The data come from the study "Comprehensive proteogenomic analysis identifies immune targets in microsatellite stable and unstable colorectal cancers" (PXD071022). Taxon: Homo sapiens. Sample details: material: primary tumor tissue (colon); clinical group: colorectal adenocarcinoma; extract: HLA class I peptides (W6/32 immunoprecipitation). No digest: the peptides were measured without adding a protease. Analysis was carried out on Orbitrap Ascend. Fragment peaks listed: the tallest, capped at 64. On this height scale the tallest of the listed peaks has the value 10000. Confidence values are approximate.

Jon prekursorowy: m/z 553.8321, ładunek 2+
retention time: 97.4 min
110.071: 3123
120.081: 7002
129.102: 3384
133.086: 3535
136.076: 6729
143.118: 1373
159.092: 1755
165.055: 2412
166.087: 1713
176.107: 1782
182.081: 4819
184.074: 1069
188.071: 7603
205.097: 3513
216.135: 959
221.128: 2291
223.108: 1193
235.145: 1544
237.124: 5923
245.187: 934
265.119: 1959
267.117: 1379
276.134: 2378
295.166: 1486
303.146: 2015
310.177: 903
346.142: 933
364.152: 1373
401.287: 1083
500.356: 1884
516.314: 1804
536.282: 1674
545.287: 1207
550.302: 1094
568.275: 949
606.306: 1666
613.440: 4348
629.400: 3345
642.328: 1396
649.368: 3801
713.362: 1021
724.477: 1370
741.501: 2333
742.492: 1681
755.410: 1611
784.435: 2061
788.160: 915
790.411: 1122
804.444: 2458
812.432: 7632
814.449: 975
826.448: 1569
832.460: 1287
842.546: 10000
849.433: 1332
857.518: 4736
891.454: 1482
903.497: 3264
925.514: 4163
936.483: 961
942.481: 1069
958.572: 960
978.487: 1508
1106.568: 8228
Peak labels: 136.076 Y immonium | 237.124 a2 | 245.187 y2 | 265.119 b2 | 401.287 y3 | 500.356 y4 | 613.440 y5 | 724.477 y6-NH3 | 741.501 y6 | 842.546 y7
Candidates, best first:
* TYTQLVRLI [almost certain]
Chemical formula: C51H87N13O14 | Error: +0.1 ppm | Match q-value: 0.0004 | Measured neutral mass: 1105.650 Da
Likely co-fragmented peptide: VADLHLYLY (2+, m/z 553.80): 182.081 y1 | 295.166 y2 | 536.282 b5 | 649.368 b6 | 812.432 b7 | 925.514 b8 | 936.483 y7